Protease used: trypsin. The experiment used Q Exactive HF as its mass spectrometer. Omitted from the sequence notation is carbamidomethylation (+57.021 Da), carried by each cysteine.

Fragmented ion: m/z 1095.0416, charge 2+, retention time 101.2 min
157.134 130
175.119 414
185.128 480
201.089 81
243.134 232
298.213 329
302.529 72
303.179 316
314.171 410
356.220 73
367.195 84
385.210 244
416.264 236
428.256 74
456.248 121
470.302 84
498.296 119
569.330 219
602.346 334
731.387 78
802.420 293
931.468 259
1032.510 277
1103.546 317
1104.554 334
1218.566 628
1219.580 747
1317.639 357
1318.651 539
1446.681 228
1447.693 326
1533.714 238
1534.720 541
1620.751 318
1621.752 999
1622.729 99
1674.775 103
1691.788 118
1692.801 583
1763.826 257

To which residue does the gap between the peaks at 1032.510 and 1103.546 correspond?
A residue mass of 71.037, that of alanine (A), matches the observed gap of 71.036.

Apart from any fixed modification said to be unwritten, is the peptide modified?
None to report.

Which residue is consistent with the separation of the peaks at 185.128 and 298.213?
Between the peaks lies a gap of 113.085, matching leucine or isoleucine (L/I), for which the residue mass is 113.084.

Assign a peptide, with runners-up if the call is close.
1) ALLEAASSEVDATEAEWLQR: very strong

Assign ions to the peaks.
157.134 [a2]; 175.119 [y1]; 185.128 [b2]; 243.134 [internal-LE]; 298.213 [b3]; 303.179 [y2]; 314.171 [internal-LEA]; 356.220 [internal-LLE]; 385.210 [internal-LEAA]; 416.264 [y3]; 498.296 [b5]; 569.330 [b6]; 602.346 [y4]; 731.387 [y5]; 802.420 [y6]; 931.468 [y7]; 1032.510 [y8]; 1103.546 [y9]; 1104.554 [y9 isotope]; 1218.566 [y10]; 1219.580 [y10 isotope]; 1317.639 [y11]; 1318.651 [y11 isotope]; 1446.681 [y12]; 1447.693 [y12 isotope]; 1533.714 [y13]; 1620.751 [y14]; 1674.775 [y15-NH3]; 1691.788 [y15]

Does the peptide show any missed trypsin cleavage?
There are none.

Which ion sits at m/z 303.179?
m/z 303.179 is identified as y2, representing the last 2 residues (QR), charge 1+.